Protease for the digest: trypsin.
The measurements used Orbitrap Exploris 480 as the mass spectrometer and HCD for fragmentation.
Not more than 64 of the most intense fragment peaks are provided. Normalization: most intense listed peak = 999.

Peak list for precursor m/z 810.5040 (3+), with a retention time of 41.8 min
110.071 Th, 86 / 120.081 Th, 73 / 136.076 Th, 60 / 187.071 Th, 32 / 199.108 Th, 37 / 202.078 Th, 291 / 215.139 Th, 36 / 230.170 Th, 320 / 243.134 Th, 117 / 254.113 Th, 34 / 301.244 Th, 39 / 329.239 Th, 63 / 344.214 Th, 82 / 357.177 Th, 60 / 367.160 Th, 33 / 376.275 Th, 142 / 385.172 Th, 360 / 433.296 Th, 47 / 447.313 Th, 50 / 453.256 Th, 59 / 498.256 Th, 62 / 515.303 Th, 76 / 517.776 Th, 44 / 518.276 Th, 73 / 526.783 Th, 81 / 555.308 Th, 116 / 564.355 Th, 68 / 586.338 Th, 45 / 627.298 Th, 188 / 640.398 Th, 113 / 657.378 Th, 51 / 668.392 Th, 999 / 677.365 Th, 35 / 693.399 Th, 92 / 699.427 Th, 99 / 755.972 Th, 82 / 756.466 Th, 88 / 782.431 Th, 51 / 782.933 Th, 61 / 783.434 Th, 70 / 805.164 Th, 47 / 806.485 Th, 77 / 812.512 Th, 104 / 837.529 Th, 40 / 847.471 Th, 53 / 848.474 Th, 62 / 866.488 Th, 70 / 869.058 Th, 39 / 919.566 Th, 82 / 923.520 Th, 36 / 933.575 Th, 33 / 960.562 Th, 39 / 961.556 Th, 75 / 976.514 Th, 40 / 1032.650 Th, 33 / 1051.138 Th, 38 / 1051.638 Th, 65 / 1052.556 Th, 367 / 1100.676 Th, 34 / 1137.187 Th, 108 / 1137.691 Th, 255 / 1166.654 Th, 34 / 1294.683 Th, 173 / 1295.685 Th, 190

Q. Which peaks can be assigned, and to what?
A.
376.28,y1
564.36,y3
693.40,y4
806.49,y5
919.57,y6
1032.65,y7
837.53,y11²⁺
1051.14,y16²⁺
329.24,b1
515.30,b3
586.34,b4
657.38,b5
699.43,b10²⁺
755.97,b11²⁺
812.51,b12²⁺
869.06,b13²⁺
933.58,b14²⁺
301.24,a1
230.17,whole tag
1051.64,y16²⁺ iso1

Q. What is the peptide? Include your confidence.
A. {"[+229.1629]-VGEAAVGLNK[+229.1629]LLIESTK[+229.1629]": "very strong, 99%"}

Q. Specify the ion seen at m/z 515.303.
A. m/z 515.303 is due to b3, that is, the first 3 residues (VGE), charge 1+.